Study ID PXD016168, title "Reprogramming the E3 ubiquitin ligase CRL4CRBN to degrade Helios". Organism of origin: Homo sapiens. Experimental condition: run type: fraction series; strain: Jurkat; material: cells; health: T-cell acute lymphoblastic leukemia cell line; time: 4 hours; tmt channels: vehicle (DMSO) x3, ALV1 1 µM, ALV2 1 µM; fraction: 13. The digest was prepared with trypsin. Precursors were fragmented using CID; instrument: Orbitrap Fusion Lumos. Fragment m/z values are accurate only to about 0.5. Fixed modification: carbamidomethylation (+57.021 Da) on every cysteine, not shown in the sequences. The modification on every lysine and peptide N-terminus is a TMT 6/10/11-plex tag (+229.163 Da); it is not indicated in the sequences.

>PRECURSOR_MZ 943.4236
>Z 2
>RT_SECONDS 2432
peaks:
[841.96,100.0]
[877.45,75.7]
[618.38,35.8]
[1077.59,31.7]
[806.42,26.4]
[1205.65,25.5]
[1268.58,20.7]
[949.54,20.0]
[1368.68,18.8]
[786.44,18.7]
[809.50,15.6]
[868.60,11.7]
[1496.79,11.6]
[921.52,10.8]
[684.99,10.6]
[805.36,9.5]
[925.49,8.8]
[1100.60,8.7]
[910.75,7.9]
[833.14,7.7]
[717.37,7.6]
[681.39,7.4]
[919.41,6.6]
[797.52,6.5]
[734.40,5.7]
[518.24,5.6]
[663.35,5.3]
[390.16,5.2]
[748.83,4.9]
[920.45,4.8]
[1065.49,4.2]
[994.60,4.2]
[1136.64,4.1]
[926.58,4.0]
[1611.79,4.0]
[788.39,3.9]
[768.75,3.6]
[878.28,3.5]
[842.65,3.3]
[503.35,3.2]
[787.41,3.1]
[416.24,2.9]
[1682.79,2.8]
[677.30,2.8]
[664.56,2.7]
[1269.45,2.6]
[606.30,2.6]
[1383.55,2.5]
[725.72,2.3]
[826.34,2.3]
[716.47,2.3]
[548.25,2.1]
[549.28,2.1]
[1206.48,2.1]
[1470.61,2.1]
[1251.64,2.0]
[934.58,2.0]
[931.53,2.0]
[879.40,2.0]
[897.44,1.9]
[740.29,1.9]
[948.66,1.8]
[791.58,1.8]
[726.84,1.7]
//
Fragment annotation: 390.16 y4 | 518.24 y5 | 681.39 y6 | 809.50 y7 | 1100.60 y9 | 1268.58 y11 | 1383.55 y12 | 1470.61 y13 | 416.24 b2 | 503.35 b3 | 618.38 b4 | 786.44 b6 | 949.54 b7 | 1077.59 b8 | 1205.65 b9 | 1368.68 b10 | 1496.79 b11 | 1611.79 b12 | 1682.79 b13 | 663.35 y6-H2O | 919.41 y8-H2O | 1251.64 y11-NH3 | 931.53 b7-H2O | 921.52 a7 | 787.41 b6 M+1 | 1206.48 b9 M+1 | 1269.45 y11 M+1
Peptide matches:
1) GESDPAYQQYQDAAN	99%
Theoretical neutral mass: 1884.8329 Da | Error: -0.1 ppm | Intensity explained: 44% | Protein match: Protein disulfide-isomerase A4 (PDIA4, P13667) | Peptide ends: one end was not made by the enzyme